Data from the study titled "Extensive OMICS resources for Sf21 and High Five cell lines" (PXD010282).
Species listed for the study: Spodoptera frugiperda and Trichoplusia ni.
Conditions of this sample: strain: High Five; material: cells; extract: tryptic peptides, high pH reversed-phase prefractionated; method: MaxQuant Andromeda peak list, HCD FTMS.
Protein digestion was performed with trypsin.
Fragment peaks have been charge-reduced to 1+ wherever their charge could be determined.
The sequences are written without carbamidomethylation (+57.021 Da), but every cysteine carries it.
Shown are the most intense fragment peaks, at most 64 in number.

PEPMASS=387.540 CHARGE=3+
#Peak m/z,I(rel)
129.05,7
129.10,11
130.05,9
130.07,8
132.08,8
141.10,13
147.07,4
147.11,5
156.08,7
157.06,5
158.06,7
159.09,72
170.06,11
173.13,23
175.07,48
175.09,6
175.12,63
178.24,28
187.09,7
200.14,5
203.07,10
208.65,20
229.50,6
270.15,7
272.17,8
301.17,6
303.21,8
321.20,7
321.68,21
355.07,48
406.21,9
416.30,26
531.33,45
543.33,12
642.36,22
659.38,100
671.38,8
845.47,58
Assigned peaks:
- y1, 175.12
- y2, 303.21
- y3, 416.30
- y3++, 208.65
- y4, 531.33
- y5, 659.38
- y6, 845.47
- b2, 203.07
- y3-NH3++, 200.14
- y5-NH3, 642.36
- y5-NH3++, 321.68
- a2, 175.07
- imm(W), 159.09
Interpretation: DSLWQDLKR (secure, 99%)
PTMs: none | Elemental formula: C51H81N15O16 | Monoisotopic mass: 1159.5986 Da | Matched intensity: 65% | Measured neutral mass: 1159.598 Da | Stretches of unproven order: D1-S2